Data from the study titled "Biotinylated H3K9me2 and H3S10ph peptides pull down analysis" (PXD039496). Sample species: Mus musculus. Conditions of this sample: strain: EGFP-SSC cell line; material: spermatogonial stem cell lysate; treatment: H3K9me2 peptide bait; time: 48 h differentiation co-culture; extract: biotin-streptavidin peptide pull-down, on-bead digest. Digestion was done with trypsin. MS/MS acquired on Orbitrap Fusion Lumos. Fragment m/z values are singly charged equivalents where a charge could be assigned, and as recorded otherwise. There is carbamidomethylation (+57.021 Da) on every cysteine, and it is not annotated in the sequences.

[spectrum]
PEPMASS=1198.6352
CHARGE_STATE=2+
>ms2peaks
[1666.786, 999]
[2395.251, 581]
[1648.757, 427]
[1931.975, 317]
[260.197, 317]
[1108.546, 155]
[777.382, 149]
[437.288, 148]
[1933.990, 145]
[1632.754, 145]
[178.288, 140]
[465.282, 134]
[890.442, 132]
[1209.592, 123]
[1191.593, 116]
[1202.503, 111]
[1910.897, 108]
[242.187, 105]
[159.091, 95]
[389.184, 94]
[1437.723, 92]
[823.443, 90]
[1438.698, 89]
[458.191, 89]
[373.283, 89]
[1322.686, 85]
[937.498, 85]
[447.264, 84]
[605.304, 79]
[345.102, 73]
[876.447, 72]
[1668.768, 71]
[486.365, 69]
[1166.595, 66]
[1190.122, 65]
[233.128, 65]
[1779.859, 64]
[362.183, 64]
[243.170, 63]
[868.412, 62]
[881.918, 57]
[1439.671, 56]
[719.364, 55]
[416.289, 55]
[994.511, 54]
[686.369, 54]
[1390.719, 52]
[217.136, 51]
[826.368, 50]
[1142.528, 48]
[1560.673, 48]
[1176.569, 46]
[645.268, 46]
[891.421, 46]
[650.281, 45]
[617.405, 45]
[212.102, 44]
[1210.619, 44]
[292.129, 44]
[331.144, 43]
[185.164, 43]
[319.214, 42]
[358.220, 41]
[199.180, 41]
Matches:
* IITHPNFNGNTLDNDIMLIKL | 0.99
Calculated mass: 2395.2570 Da
Precursor mass error: -0.5 ppm
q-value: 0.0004
Precursor neutral mass: 2395.256 Da
Specificity: one end was not made by the enzyme
Order not shown by the fragments: I1-H4, P5-F7, N14-D15, K20-L21
What each peak is: y2 (260.20); y3 (373.28); y4 (486.37); y5 (617.41); y17 (1931.98); b4 (465.28); b7 (823.44); b8 (937.50); b9 (994.51); b10 (1108.55); b11 (1209.59); b11(2+) (605.30); b12 (1322.69); b13 (1437.72); b13(2+) (719.36); b15 (1666.79); b16 (1779.86); b16(2+) (890.44); b17 (1910.90); y2-H2O (242.19); y2-NH3 (243.17); b4-H2O (447.26); b11-H2O (1191.59); b15-H2O (1648.76); b16-NH3(2+) (881.92); a2 (199.18); a4 (437.29); precursor-NH3(2+) (1190.12); internal PN (212.10); internal DND (345.10); internal LDND (458.19)